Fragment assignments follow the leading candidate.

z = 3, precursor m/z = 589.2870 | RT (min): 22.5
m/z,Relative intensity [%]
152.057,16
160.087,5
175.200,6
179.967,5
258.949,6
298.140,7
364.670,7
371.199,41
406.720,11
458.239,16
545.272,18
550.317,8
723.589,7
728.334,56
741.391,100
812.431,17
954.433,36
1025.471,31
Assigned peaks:
458.239 → y4
545.272 → y5
741.391 → y7
371.199 → y7^2+
812.431 → y8
406.720 → y8^2+
728.334 → b7
364.670 → b7^2+
954.433 → b9
1025.471 → b10
298.140 → int(PEA)
Proposed sequence: VRGADNDPEAPVSPGER
Reliability: fairly confident, 90%
Other candidates: none close
Formula: C72H116N24O28
Monoisotopic mass: 1764.8391 Da
Precursor error: +0.0 ppm
Intensity explained: 87%
Bonds covered: 5 of 16
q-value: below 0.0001
Taxon: Ferrimicrobium acidiphilum
Peptide ends: one end was not made by the enzyme

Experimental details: The sample was obtained from Ferrimicrobium acidiphilum DSM 19497. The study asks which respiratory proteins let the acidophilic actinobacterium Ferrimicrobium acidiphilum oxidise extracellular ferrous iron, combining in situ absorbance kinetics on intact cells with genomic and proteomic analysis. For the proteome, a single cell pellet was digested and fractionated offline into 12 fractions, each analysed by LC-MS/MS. Sample conditions: strain: DSM 19497; material: cells. Protein cleavage by trypsin. Recorded with HCD fragmentation (instrument: Orbitrap Fusion).